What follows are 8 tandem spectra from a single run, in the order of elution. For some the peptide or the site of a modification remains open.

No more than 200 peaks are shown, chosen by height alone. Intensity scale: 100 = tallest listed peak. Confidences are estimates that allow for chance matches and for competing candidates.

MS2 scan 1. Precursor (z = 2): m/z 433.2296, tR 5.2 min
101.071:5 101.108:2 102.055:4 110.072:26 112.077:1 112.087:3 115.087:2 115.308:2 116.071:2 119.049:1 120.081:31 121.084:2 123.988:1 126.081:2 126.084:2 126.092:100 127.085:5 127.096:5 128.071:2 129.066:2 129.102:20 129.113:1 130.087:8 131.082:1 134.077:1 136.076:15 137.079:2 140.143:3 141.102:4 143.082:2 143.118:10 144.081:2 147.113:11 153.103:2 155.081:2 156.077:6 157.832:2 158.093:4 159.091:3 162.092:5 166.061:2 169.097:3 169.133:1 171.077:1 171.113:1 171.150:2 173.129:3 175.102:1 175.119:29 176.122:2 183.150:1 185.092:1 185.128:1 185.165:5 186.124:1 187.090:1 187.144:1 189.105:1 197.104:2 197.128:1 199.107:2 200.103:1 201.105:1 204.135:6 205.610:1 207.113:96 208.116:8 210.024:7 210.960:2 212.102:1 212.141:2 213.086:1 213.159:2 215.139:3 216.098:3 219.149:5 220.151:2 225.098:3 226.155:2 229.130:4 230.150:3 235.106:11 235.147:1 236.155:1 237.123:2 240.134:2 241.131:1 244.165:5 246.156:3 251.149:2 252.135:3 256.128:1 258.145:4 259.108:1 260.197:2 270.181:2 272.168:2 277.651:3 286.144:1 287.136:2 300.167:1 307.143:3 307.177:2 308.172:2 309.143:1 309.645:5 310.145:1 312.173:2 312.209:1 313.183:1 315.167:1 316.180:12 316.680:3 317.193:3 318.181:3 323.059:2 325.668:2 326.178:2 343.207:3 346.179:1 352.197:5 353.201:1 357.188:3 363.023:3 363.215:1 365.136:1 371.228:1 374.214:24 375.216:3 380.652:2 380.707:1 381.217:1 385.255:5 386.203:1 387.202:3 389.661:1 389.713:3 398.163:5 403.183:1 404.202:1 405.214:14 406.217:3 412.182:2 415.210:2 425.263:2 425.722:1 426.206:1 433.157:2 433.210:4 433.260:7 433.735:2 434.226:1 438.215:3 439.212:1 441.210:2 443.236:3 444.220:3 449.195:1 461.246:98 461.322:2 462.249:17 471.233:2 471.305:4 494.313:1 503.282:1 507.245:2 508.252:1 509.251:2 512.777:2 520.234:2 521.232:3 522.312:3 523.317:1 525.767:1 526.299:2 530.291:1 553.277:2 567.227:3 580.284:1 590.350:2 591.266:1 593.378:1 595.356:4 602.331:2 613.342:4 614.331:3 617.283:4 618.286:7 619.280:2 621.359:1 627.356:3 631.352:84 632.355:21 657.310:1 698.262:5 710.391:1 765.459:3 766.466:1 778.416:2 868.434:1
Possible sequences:
1) SFK(ac)SGAAR, confident, 99%
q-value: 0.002
Protein's organism: Streptomyces coelicolor
Assigned peaks: {"175.119": "y1", "246.156": "y2", "317.193": "y3", "374.214": "y4", "461.246": "y5", "631.352": "y6", "316.180": "y6^2", "778.416": "y7", "389.713": "y7^2", "235.106": "b2", "405.214": "b3", "158.093": "y1-NH3", "229.130": "y2-NH3", "300.167": "y3-NH3", "357.188": "y4-NH3", "443.236": "y5-H2O", "444.220": "y5-NH3", "613.342": "y6-H2O", "614.331": "y6-NH3", "307.177": "y6-H2O^2", "380.707": "y7-H2O^2", "387.202": "b3-H2O", "207.113": "a2", "101.071": "GA-CO internal", "115.087": "AA-CO internal", "129.066": "GA internal", "143.082": "AA internal", "200.103": "GAA internal", "216.098": "SGA internal", "230.150": "K(ac)S-CO internal", "240.134": "K(ac)S-H2O internal", "258.145": "K(ac)S internal", "287.136": "SGAA internal", "315.167": "K(ac)SG internal", "318.181": "FK(ac) internal", "386.203": "K(ac)SGA internal", "112.087": "R-NH3 immonium", "120.081": "F immonium", "126.092": "K(ac)-NH3 immonium", "129.113": "R immonium", "143.118": "K(ac) immonium", "121.084": "F immonium+i", "127.096": "K(ac)-NH3 immonium+i", "176.122": "y1+i", "208.116": "a2+i", "316.680": "y6^2+i", "375.216": "y4+i", "406.217": "b3+i", "462.249": "y5+i", "632.355": "y6+i"}

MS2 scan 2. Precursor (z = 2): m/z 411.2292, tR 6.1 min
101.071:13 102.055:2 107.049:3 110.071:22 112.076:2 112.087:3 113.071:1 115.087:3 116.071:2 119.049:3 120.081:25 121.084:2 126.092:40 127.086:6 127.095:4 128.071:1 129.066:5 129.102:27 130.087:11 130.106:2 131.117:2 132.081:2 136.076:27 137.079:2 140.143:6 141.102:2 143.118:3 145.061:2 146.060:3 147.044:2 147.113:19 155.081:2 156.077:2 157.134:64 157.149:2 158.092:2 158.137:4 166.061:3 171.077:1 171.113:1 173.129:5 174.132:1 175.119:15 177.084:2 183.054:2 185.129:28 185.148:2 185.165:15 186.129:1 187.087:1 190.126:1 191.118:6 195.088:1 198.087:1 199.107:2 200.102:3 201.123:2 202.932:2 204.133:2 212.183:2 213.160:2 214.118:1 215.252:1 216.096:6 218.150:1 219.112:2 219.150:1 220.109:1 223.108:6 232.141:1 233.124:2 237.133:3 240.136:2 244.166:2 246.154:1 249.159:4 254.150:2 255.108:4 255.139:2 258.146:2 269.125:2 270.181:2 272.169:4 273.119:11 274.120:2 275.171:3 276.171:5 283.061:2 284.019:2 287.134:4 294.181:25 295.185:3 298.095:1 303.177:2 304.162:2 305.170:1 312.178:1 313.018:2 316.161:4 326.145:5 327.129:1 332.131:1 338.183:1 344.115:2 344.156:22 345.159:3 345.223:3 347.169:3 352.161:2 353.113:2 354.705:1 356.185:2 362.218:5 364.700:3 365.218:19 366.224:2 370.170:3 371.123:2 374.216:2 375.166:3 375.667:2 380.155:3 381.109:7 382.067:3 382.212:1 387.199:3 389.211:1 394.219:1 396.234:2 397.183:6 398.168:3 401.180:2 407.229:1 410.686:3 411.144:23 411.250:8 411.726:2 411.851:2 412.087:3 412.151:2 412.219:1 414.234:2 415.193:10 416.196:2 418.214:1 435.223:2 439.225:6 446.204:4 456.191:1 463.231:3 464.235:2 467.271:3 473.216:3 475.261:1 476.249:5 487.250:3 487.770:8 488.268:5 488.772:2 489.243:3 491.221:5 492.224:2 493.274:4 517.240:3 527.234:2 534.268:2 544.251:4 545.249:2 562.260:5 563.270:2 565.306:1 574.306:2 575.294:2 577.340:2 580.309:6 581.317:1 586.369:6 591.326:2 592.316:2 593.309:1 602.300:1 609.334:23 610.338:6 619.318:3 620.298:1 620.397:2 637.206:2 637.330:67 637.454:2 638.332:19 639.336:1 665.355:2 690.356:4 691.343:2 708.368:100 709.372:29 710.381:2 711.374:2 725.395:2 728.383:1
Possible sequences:
1) IAGSQAFK, confident, 99%
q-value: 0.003
Protein's organism: Streptomyces coelicolor
Assigned peaks: {"147.113": "y1", "294.181": "y2", "365.218": "y3", "493.274": "y4", "580.309": "y5", "637.330": "y6", "708.368": "y7", "185.129": "b2", "129.102": "y1-H2O", "130.087": "y1-NH3", "276.171": "y2-H2O", "476.249": "y4-NH3", "619.318": "y6-H2O", "620.298": "y6-NH3", "690.356": "y7-H2O", "691.343": "y7-NH3", "439.225": "b5-H2O", "157.134": "a2", "129.066": "AG internal", "145.061": "GS internal", "191.118": "AF-CO internal", "198.087": "SQ-H2O internal", "200.102": "QA internal", "216.096": "SQ internal", "219.112": "AF internal", "255.108": "GSQ-H2O internal", "269.125": "SQA-H2O internal", "273.119": "GSQ internal", "287.134": "SQA internal", "344.156": "AGSQ internal", "347.169": "QAF internal", "101.071": "Q immonium", "120.081": "F immonium", "121.084": "F immonium+i", "130.106": "y1-H2O+i", "158.137": "a2+i", "274.120": "GSQ internal+i", "295.185": "y2+i", "345.159": "AGSQ internal+i", "366.224": "y3+i", "581.317": "y5+i", "638.332": "y6+i", "639.336": "y6+2i", "709.372": "y7+i", "710.381": "y7+2i"}

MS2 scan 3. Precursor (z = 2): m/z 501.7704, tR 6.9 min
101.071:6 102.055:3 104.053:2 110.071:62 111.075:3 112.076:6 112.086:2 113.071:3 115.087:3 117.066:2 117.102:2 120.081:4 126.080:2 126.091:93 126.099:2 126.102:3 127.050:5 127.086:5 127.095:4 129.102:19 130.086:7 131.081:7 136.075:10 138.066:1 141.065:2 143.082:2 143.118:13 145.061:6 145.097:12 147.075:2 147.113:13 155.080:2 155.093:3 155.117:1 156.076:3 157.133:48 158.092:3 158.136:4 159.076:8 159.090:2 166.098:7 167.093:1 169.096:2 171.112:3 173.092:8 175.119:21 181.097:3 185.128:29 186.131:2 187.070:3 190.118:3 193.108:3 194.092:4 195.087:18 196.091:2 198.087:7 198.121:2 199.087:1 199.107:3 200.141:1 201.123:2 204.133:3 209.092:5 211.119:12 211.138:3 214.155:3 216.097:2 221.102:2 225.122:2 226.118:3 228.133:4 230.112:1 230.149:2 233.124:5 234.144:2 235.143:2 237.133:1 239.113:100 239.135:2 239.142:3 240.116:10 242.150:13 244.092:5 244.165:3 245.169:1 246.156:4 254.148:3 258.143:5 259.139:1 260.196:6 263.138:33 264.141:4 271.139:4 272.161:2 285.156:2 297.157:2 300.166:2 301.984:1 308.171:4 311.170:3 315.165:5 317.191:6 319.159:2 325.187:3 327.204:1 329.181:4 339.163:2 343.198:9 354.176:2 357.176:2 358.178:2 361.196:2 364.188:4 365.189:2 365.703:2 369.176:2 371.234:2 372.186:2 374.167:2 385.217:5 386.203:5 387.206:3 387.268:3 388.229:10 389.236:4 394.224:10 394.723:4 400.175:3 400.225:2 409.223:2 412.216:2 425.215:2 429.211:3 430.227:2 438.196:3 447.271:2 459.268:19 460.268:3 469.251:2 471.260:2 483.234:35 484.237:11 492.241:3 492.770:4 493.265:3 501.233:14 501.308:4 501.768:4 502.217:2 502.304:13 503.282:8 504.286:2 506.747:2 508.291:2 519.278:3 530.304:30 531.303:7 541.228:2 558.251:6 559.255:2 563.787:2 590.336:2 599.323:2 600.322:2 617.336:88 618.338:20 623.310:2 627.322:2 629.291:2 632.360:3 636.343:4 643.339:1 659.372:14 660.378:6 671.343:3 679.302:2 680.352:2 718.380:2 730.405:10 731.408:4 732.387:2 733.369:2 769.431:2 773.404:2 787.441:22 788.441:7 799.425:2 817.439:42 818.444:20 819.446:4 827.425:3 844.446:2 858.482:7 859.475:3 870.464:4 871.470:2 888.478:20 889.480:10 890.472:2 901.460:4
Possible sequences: not identified

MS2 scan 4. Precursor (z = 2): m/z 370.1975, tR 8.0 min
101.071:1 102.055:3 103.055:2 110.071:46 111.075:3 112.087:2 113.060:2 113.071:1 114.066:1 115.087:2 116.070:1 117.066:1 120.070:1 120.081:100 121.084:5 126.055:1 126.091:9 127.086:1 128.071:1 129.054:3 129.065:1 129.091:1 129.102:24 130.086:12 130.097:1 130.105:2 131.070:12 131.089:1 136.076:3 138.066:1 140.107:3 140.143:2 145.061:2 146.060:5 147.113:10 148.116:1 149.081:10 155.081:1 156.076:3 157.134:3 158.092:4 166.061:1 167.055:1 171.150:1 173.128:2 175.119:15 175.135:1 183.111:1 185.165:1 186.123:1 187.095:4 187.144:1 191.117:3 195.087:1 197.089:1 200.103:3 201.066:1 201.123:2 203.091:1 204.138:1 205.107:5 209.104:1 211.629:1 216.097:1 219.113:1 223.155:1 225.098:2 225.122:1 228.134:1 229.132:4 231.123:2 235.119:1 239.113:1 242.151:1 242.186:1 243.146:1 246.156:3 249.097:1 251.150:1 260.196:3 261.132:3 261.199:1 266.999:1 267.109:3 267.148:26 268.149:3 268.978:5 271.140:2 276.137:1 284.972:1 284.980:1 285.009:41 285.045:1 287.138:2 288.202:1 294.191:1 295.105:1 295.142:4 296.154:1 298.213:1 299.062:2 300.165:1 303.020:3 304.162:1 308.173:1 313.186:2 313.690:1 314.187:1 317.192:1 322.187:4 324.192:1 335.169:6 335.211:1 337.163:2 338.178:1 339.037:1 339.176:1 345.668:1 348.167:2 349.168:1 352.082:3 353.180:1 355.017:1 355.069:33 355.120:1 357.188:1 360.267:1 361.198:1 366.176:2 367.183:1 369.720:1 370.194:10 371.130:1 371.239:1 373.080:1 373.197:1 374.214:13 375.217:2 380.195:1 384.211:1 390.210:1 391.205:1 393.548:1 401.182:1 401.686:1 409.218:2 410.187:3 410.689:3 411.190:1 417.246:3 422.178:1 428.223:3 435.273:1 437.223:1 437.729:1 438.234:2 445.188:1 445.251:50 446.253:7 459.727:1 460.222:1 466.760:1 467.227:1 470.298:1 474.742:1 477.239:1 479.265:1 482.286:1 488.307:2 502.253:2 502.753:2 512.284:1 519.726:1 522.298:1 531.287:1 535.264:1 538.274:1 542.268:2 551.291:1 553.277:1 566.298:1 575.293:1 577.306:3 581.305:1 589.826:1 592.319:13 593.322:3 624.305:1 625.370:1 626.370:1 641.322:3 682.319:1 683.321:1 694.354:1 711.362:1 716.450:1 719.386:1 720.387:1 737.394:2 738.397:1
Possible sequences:
1) FFAGAAR, likely, 75%
Assigned peaks: {"175.119": "y1", "246.156": "y2", "317.192": "y3", "374.214": "y4", "445.251": "y5", "592.319": "y6", "295.142": "b2", "366.176": "b3", "158.092": "y1-NH3", "229.132": "y2-NH3", "300.165": "y3-NH3", "357.188": "y4-NH3", "428.223": "y5-NH3", "575.293": "y6-NH3", "348.167": "b3-H2O", "267.148": "a2", "101.071": "AG-CO internal", "129.065": "AG internal", "191.117": "FA-CO internal", "200.103": "AGA internal", "219.113": "FA internal", "271.140": "AGAA internal", "112.087": "R-NH3 immonium", "120.081": "F immonium", "121.084": "F immonium+i", "268.149": "a2+i", "349.168": "b3-H2O+i", "367.183": "b3+i", "375.217": "y4+i", "446.253": "y5+i", "593.322": "y6+i"}

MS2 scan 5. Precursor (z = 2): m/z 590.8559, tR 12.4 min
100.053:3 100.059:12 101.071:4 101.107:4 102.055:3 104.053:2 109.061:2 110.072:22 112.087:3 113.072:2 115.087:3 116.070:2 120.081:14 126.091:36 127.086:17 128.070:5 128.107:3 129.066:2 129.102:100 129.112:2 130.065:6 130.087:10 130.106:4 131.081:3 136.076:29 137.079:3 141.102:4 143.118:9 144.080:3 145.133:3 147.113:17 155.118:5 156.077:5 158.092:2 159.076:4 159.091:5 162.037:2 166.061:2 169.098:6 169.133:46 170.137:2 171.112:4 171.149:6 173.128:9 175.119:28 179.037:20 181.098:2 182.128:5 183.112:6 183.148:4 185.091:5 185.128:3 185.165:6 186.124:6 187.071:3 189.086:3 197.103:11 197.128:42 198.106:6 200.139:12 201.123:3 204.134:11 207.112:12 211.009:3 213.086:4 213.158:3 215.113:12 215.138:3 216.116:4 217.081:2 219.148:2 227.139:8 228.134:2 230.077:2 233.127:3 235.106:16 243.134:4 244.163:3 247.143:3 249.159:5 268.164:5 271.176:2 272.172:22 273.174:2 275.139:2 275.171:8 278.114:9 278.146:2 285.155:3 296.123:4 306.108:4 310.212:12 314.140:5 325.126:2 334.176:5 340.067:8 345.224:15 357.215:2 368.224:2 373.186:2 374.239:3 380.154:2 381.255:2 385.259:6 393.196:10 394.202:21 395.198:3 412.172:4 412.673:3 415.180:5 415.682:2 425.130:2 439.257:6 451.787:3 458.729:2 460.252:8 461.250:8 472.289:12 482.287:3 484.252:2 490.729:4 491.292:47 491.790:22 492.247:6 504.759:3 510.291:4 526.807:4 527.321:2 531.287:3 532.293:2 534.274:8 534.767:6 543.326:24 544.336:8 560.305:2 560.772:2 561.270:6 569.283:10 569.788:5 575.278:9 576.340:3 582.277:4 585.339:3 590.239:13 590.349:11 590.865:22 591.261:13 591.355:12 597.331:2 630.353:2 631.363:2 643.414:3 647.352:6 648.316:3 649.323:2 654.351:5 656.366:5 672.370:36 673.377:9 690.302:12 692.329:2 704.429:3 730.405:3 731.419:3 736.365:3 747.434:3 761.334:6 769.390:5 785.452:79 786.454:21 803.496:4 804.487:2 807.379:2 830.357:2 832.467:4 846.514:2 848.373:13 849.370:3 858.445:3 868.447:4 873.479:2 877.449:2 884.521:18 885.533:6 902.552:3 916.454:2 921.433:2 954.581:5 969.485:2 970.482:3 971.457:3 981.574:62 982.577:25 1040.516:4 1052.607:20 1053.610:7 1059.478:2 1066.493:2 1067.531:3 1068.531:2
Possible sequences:
1) KAPVLEASPLR, confident, 99%
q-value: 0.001
Protein's organism: Streptomyces coelicolor
Assigned peaks: {"175.119": "y1", "385.259": "y3", "472.289": "y4", "543.326": "y5", "272.172": "y5^2", "672.370": "y6", "785.452": "y7", "884.521": "y8", "981.574": "y9", "491.292": "y9^2", "1052.607": "y10", "526.807": "y10^2", "200.139": "b2", "158.092": "y1-NH3", "271.176": "y2-NH3", "368.224": "y3-NH3", "654.351": "y6-H2O", "482.287": "y9-H2O^2", "182.128": "b2-H2O", "183.112": "b2-NH3", "101.107": "a1", "268.164": "APV internal", "310.212": "PVL internal", "439.257": "PVLE internal", "510.291": "PVLEA internal", "102.055": "E immonium", "112.087": "R-NH3 immonium", "491.790": "y9^2+i", "673.377": "y6+i", "786.454": "y7+i", "982.577": "y9+i", "1053.610": "y10+i"}

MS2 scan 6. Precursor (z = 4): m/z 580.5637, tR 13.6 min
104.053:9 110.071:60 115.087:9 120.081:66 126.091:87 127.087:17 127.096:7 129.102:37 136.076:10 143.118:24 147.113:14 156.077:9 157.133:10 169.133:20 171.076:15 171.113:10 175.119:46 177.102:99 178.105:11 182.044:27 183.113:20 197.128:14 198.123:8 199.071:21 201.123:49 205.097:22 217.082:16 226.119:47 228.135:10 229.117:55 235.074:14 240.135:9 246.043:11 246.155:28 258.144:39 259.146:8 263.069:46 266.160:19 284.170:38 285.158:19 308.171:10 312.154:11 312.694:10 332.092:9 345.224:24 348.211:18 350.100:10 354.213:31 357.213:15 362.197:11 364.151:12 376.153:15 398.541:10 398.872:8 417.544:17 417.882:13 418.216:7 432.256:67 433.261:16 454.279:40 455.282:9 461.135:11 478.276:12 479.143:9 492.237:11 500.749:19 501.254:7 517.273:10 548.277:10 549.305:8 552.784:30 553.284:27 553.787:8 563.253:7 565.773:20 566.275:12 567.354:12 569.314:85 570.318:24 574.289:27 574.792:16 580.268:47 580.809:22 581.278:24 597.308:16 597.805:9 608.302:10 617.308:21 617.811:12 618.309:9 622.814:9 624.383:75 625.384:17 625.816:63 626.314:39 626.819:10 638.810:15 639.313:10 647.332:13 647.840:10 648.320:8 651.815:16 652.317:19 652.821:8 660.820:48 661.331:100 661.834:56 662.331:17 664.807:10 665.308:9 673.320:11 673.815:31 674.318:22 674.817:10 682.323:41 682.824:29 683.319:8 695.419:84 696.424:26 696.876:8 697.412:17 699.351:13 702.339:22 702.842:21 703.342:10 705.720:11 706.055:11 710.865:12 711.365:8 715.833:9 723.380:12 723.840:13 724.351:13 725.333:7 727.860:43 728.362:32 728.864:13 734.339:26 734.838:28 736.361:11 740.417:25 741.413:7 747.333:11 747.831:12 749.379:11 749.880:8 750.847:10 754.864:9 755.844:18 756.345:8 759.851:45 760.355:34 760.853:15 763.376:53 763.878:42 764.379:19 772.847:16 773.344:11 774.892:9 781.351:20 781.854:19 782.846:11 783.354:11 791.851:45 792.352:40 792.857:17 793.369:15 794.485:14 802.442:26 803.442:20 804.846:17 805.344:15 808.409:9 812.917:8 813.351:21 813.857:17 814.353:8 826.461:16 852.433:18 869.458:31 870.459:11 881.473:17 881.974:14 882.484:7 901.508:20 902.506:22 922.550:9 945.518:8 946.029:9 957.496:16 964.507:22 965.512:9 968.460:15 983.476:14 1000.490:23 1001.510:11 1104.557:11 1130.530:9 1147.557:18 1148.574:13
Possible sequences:
1) GFPQKPYSHANK(ac)GAVAGLGLHK, probable, 90%
2) GFPQK(ac)PYSHANKGAVAGLGLHK, unlikely, 5%
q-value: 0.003
Protein's organism: Streptomyces coelicolor
Assigned peaks (top candidate): {"147.113": "y1", "284.170": "y2", "454.279": "y4", "567.354": "y5", "624.383": "y6", "312.694": "y6^2", "695.419": "y7", "348.211": "y7^2", "794.485": "y8", "922.550": "y10", "881.473": "y17^2", "945.518": "y18^2", "705.720": "y20^3", "205.097": "b2", "699.351": "b12^2", "727.860": "b13^2", "763.376": "b14^2", "812.917": "b15^2", "129.102": "y1-H2O", "266.160": "y2-H2O", "548.277": "b10-H2O^2", "754.864": "b14-NH3^2", "177.102": "a2", "228.135": "GAV internal", "308.171": "GLH internal", "354.213": "PQK internal", "517.273": "QKPY internal", "110.071": "H immonium", "120.081": "F immonium", "126.091": "K(ac)-NH3 immonium", "136.076": "Y immonium", "143.118": "K(ac) immonium", "127.096": "K(ac)-NH3 immonium+i", "178.105": "a2+i", "455.282": "y4+i", "625.384": "y6+i", "696.424": "y7+i", "706.055": "y20^3+i", "728.362": "b13^2+i", "728.864": "b13^2+2i", "763.878": "b14^2+i", "764.379": "b14^2+2i", "881.974": "y17^2+i"}

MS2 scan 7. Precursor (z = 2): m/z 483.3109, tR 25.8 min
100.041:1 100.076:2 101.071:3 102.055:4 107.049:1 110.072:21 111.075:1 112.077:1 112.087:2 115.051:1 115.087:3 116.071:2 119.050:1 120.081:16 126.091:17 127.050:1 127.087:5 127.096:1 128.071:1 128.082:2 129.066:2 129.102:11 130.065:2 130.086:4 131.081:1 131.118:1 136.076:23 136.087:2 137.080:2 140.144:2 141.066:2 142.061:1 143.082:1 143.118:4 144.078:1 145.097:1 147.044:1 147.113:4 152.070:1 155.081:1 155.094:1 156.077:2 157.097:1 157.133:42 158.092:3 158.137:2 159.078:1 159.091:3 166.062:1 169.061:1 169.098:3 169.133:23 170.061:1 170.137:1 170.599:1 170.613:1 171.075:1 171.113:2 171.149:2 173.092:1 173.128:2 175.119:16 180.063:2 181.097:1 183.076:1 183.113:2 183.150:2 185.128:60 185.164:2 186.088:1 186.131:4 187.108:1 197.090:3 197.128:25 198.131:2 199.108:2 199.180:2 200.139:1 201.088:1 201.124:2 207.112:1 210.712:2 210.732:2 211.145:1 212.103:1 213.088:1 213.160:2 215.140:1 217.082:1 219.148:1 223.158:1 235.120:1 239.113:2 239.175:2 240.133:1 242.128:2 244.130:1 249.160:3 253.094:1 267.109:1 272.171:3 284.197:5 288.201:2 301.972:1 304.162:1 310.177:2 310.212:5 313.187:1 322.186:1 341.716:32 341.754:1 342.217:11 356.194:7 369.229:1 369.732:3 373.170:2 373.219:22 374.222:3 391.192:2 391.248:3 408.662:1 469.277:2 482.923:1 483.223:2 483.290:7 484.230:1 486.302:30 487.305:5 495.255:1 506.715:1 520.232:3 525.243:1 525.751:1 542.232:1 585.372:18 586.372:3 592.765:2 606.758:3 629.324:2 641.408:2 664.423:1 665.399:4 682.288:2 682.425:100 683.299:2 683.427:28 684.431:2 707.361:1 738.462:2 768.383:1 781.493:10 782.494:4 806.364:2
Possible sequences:
1) AIVPVLPTR, probable, 95%
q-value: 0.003
Protein's organism: Streptomyces coelicolor
Assigned peaks: {"175.119": "y1", "373.219": "y3", "486.302": "y4", "585.372": "y5", "682.425": "y6", "341.716": "y6^2", "781.493": "y7", "391.248": "y7^2", "185.128": "b2", "284.197": "b3", "158.092": "y1-NH3", "356.194": "y3-NH3", "469.277": "y4-NH3", "665.399": "y6-NH3", "157.133": "a2", "169.133": "VP-CO internal", "171.113": "PT-CO internal", "181.097": "PT-H2O internal", "183.150": "LP-CO internal", "185.164": "IV-CO internal", "197.128": "VP internal", "199.108": "PT internal", "211.145": "LP internal", "213.160": "IV internal", "310.212": "IVP internal", "112.087": "R-NH3 immonium", "158.137": "a2+i", "170.137": "VP-CO internal+i", "186.131": "b2+i", "198.131": "VP internal+i", "342.217": "y6^2+i", "374.222": "y3+i", "487.305": "y4+i", "586.372": "y5+i", "683.427": "y6+i", "684.431": "y6+2i", "782.494": "y7+i"}

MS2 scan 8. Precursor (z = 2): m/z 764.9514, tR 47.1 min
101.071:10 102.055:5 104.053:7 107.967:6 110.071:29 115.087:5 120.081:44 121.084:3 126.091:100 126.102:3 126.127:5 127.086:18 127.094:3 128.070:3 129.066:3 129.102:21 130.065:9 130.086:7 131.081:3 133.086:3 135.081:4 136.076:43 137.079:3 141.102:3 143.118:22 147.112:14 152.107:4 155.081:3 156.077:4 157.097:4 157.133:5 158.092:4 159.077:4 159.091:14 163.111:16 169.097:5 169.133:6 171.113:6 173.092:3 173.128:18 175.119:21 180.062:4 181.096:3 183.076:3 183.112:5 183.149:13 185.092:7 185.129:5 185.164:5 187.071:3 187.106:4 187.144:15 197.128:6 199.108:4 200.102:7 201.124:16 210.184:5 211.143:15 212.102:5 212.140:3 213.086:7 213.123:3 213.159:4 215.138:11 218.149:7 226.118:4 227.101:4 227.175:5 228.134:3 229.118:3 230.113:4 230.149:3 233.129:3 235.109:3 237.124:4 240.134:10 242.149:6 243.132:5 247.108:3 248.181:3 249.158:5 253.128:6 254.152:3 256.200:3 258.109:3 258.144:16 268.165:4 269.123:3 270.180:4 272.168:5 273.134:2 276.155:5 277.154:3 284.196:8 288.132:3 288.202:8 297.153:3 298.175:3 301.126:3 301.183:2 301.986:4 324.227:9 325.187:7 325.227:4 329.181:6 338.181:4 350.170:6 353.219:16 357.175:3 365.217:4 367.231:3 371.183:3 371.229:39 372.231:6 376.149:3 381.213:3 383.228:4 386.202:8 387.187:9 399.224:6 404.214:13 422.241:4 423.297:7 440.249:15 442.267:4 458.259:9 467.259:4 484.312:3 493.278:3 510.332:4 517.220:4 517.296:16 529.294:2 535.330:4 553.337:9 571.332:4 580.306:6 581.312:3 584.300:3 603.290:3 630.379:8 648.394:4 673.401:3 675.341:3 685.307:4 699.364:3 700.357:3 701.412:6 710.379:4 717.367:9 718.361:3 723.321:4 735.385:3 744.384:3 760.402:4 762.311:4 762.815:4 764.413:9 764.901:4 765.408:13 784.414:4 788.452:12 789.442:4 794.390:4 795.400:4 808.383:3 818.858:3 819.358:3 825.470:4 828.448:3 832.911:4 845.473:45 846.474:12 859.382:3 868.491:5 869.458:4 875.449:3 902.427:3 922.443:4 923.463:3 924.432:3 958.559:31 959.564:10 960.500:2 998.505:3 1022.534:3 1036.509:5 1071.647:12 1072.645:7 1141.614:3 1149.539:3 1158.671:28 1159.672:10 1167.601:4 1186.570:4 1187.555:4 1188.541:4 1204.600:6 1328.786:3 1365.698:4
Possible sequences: unknown

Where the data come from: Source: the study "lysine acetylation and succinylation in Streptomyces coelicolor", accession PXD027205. The biological material was derived from Streptomyces coelicolor. Experimental condition: strain: M145; material: mycelium cells; medium: TSB with 50 mM glucose; time: log phase, 2 days. Enzymatic digestion was performed using trypsin. Instrument used: Q Exactive HF-X. Fragmentation used: HCD.